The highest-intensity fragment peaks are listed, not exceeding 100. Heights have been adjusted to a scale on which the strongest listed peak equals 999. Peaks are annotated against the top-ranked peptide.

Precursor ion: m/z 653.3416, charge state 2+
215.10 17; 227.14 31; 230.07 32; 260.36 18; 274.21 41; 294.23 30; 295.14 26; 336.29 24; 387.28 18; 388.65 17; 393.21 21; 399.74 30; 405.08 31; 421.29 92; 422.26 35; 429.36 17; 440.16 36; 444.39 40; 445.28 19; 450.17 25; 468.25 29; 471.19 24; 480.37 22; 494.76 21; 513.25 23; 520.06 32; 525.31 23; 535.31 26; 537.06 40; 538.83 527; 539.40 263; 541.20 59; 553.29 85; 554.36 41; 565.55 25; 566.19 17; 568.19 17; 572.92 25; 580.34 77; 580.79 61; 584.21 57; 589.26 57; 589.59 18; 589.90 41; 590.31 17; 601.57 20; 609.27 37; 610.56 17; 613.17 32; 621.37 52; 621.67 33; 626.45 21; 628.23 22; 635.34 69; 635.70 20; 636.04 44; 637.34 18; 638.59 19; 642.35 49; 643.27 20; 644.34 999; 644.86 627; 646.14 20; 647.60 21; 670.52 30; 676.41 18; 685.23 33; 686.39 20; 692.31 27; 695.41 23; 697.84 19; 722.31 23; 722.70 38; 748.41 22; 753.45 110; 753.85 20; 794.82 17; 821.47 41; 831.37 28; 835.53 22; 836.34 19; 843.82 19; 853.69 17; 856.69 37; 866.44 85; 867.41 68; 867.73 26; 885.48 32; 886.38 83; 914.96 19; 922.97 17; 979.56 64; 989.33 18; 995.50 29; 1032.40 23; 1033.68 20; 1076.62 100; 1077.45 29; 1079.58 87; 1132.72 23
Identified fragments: y(2) at 294.23; y(3) at 480.37; y(6) at 753.45; y(7) at 866.44; y(8) at 979.56; y(9) at 1076.62; y(9)²⁺ at 538.83; b(3) at 230.07; b(6) at 553.29; y(5)-NH3 at 635.34; b(6)-H2O at 535.31; a(7) at 626.45; precursor-H2O²⁺ at 644.34; b(6) 13C at 554.36; y(9) 13C at 1077.45
Ranked matches:
#1 AGTPLLTDGWFK | 99%
Molecular formula: C62H92N14O17 | Calculated mass: 1304.6765 Da | Bond coverage: 6 of 11 | Species: Prymnesium parvum

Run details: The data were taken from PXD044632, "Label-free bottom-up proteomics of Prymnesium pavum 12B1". The material is from Prymnesium parvum. Sample conditions: strain: 12B1; material: lyophilized cell pellet; extract: tryptic peptides (urea/SDS lysate). enzyme=trypsin. For these measurements the instrument was Orbitrap Fusion and fragmentation was done by CID. Fragment tolerance: 0.5 m/z.